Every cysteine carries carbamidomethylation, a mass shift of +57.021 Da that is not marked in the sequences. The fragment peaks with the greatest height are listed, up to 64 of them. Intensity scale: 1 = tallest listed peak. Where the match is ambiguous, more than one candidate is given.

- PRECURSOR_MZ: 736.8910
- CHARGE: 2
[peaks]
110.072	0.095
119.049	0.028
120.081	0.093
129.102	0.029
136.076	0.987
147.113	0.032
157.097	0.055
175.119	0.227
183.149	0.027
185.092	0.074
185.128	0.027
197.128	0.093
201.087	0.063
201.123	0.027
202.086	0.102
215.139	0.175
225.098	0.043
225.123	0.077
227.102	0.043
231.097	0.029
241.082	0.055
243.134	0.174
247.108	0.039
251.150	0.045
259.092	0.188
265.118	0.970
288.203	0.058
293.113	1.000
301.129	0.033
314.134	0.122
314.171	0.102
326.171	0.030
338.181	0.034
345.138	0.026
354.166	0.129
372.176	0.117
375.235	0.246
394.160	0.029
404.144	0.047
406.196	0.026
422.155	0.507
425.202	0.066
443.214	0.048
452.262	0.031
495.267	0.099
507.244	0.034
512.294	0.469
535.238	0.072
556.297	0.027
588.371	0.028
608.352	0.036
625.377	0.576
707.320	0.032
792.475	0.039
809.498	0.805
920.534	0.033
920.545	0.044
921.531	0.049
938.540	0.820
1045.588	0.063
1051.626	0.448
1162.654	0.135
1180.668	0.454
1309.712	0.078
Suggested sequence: YEELEAIIHSLR (99%)
Formula: C66H105N17O21; Calculated mass: 1471.7671 Da; Matched intensity: 89%; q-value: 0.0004; Residues whose order the peaks leave open: A6-I7
Marked peaks: 175.119: y1; 288.203: y2; 375.235: y3; 512.294: y4; 625.377: y5; 809.498: y7; 938.540: y8; 1051.626: y9; 1180.668: y10; 1309.712: y11; 293.113: b2; 422.155: b3; 535.238: b4; 495.267: y4-NH3; 608.352: y5-NH3; 792.475: y7-NH3; 920.534: y8-H2O; 1162.654: y10-H2O; 404.144: b3-H2O; 265.118: a2; 394.160: a3; 507.244: a4; 185.128: internal AI; 201.087: internal EA; 201.123: internal SL; 215.139: internal EL-CO; 225.098: internal HS; 225.123: internal EL-H2O; 231.097: internal EE-CO; 241.082: internal EE-H2O; 243.134: internal EL; 251.150: internal IH; 259.092: internal EE; 314.171: internal LEA; 338.181: internal IHS; 354.166: internal EEL-H2O; 372.176: internal EEL; 443.214: internal ELEA; 110.072: immonium H; 136.076: immonium Y

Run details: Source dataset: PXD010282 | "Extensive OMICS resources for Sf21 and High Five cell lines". Organisms in this study: Spodoptera frugiperda and Trichoplusia ni. Proteolytic enzyme: trypsin. Processing: isotope clusters collapsed and converted to charge 1; other peaks left as measured.